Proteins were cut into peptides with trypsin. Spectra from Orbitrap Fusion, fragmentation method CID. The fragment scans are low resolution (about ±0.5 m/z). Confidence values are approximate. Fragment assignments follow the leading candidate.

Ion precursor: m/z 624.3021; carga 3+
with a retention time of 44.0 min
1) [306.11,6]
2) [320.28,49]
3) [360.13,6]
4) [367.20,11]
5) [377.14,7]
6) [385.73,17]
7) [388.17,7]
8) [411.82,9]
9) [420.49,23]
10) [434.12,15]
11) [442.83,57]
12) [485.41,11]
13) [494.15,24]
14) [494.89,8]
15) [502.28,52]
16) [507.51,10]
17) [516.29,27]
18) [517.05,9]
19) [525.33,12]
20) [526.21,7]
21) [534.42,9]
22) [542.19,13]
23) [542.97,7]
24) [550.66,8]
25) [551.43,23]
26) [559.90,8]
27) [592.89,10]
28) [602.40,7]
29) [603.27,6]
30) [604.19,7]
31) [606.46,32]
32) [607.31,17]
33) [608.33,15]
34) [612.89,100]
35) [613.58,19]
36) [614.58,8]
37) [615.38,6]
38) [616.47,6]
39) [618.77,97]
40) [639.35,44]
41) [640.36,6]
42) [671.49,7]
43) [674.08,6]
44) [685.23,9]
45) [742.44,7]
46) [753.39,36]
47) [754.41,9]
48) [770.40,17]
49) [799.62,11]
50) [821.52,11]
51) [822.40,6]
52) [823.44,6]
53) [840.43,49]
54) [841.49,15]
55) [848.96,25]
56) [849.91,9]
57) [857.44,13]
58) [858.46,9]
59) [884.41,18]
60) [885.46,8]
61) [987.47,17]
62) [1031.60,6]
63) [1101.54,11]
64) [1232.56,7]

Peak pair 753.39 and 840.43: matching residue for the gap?
The two peaks differ by 87.04; this matches serine (S), residue mass 87.03.

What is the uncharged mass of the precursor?
Subtract 1.00728 from the m/z and multiply the result by 3: 1869.884 Da.

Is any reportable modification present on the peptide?
Yes, the peptide bears a TMT 6/10/11-plex tag on the N-terminus.

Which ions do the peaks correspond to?
- y_3 +NVR, 388.17
- y_4 +N, 502.28
- y_6 +NH, 753.39
- y_7 +S, 840.43
- y_8 +F, 987.47
- y_8 2+, 494.15
- y_9 +N, 1101.54
- y_9 2+, 551.43
- y_11 2+ +NM, 674.08
- b_1 +(+229.16)-H, 367.20
- b_3 +SA, 525.33
- b_5 +NM, 770.40
- b_5 2+, 385.73
- b_6 +N, 884.41
- b_6 2+, 442.83
- b_7 +F, 1031.60
- b_7 2+, 516.29
- b_8 2+ +S, 559.90
- b_10 2+ +NH, 685.23
- b_12 2+ +NN, 799.62
- b_13 2+ +V, 848.96
- y_8-H2O 2+, 485.41
- b_4 2+ or y_5 2+, 320.28
- y_7-H2O 2+ or y_10 3+, 411.82
- y_5 or b_4, 639.35
- y_6 13C, 754.41
- y_7 13C, 841.49
- b_6 13C, 885.46

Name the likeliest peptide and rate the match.
(+229.16)-HSANMNFSNHNNVR
Confidence in the match: firm, 99%